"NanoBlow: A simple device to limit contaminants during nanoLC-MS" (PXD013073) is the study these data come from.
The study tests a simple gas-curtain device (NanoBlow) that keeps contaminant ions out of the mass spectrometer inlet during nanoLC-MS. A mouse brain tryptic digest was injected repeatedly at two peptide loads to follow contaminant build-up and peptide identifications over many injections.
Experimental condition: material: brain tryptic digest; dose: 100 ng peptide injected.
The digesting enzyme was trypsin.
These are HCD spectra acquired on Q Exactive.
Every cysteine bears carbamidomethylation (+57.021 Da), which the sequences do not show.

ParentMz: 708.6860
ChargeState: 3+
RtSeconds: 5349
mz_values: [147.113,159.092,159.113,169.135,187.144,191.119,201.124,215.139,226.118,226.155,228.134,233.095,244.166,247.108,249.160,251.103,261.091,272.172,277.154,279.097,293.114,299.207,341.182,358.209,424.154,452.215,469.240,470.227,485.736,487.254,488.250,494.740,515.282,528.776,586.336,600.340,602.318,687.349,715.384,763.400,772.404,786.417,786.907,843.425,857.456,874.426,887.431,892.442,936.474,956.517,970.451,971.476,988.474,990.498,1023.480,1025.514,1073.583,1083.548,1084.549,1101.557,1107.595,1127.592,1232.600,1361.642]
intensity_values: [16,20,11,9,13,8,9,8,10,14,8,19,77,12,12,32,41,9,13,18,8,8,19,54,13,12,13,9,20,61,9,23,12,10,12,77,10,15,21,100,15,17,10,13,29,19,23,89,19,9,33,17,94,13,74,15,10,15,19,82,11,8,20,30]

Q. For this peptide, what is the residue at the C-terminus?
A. It is lysine (K).

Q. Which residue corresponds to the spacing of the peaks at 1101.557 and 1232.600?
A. They sit 131.043 apart, and that matches methionine (M) (residue mass 131.040).

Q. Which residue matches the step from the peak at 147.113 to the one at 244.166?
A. The interval measures 97.053 and matches proline (P), residue mass 97.053.

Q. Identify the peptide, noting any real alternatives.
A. KGITWGEDTLMEYLENPK
Estimated confidence: 0.99

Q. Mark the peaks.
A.
m/z 147.113: y(1)
m/z 244.166: y(2)
m/z 358.209: y(3)
m/z 487.254: y(4)
m/z 600.340: y(5)
m/z 763.400: y(6)
m/z 892.442: y(7)
m/z 1023.480: y(8)
m/z 299.207: b(3)
m/z 586.336: b(5)
m/z 772.404: b(7)
m/z 887.431: b(8)
m/z 988.474: b(9)
m/z 494.740: b(9)^2+
m/z 1101.557: b(10)
m/z 1232.600: b(11)
m/z 1361.642: b(12)
m/z 226.155: y(2)-18
m/z 341.182: y(3)-17
m/z 469.240: y(4)-18
m/z 470.227: y(4)-17
m/z 874.426: y(7)-18
m/z 485.736: b(9)-18^2+
m/z 1083.548: b(10)-18
m/z 187.144: internal-IT-28
m/z 215.139: internal-IT
m/z 233.095: internal-ME-28
m/z 249.160: internal-YL-28
m/z 261.091: internal-ME
m/z 277.154: internal-YL
m/z 293.114: internal-EY
m/z 424.154: internal-MEY
m/z 159.092: Imm-W
m/z 1084.549: b(10)-18 M+1

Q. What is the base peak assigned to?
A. m/z 763.400: y(6), the last 6 residues (YLENPK), charge 1+.

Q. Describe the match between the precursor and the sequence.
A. m/z calculated: 708.6821. Resulting error: +5.5 ppm.

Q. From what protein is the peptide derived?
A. Cytochrome c, somatic (Cycs, P62897), residues 56 to 73.

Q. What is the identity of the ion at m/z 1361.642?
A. m/z 1361.642 is identified as b(12), representing the first 12 residues (KGITWGEDTLME), charge 1+.